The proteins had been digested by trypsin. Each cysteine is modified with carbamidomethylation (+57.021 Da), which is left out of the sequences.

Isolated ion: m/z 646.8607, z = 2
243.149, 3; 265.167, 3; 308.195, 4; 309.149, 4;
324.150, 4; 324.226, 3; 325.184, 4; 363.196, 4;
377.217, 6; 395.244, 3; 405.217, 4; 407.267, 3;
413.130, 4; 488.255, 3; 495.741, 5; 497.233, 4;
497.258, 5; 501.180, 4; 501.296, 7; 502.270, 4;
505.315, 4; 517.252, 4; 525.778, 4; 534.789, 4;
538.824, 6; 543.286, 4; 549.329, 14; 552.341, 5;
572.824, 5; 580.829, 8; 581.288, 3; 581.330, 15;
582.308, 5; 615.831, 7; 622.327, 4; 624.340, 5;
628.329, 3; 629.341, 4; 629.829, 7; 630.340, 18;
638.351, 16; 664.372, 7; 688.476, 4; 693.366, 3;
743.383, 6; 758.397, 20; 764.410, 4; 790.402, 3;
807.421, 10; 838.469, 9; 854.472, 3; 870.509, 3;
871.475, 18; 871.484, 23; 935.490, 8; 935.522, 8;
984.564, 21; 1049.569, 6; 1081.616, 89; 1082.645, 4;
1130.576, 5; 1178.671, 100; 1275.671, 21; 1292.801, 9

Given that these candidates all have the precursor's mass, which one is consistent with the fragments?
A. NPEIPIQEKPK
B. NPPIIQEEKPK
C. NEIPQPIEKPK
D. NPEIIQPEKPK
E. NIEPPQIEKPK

Answer: B, NPPIIQEEKPK. Totals of matched b and y ions: 5 for A, 8 for B, 3 for C, 4 for D and 3 for E.

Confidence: very high, 99%
Explained peaks: [(308.195, "int(PPI)"), (309.149, "b3"), (324.226, "int(PII)"), (501.296, "y4"), (580.829, "y10-H2O++"), (581.330, "y10-NH3++"), (630.340, "y5"), (638.351, "parent-NH3++"), (758.397, "y6"), (871.484, "y7"), (984.564, "y8"), (1049.569, "b9"), (1081.616, "y9"), (1178.671, "y10")]